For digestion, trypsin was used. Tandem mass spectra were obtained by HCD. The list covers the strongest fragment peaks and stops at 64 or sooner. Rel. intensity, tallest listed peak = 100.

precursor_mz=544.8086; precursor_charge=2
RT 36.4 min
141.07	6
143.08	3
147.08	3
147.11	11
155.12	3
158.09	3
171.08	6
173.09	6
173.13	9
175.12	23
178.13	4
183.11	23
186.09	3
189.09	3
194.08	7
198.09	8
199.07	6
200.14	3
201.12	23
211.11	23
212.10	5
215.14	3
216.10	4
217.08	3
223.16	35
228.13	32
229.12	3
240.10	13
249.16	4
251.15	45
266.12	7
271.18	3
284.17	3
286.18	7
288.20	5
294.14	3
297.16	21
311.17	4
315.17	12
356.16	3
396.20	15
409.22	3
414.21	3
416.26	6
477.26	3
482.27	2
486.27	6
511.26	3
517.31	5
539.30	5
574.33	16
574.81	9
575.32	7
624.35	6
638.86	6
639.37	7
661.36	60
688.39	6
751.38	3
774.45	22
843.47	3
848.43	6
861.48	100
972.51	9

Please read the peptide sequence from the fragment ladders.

Precursor (2+) at m/z 544.8086: neutral mass 1087.603 Da.

y series, read from the C-terminus, beginning at water plus a proton (19.018):
y1 175.12: +156.10 = R
y2 288.20: +113.08 = L/I
y? 416.26: +128.06 = a gap, perhaps Q, or A + G
y? 517.31: +101.05 = T
y? 574.33: +57.02 = G
y? 661.36: +87.03 = S
y? 774.45: +113.09 = L/I
y? 861.48: +87.03 = S
MH+ minus the last y ion: 227.13 = a gap, perhaps A + R, or L/I + N, or Q + V

b series, N-terminal end first, starting from the mass of a proton (1.007):
b2 228.13: +227.12 = a gap, perhaps A + R, or L/I + N, or Q + V
b3 315.17: +87.04 = S

Putting the steps together: [227.12 Da]SLSGT[128.06 Da]LR. This is not a full sequence. Mass does not tell L from I, so L stands for either.

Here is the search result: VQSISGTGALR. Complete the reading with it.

VQ weighs 227.127, for the gap of 227.12.
GA weighs 128.059, for the gap of 128.06.
Total: 1087.599 Da calculated, 1087.603 Da from the precursor.

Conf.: almost certain
Marked peaks: 175.12 is y1, 288.20 is y2, 416.26 is y4, 517.31 is y5, 574.33 is y6, 661.36 is y7, 774.45 is y8, 861.48 is y9, 228.13 is b2, 315.17 is b3, 158.09 is y1-NH3, 271.18 is y2-NH3, 843.47 is y9-H2O, 972.51 is y10-NH3, 486.27 is y10-H2O++, 211.11 is b2-NH3, 297.16 is b3-H2O, 200.14 is a2, 173.13 is int. SI-CO, 183.11 is int. SI-H2O, 198.09 is int. QS-H2O, 201.12 is int. SI, 216.10 is int. QS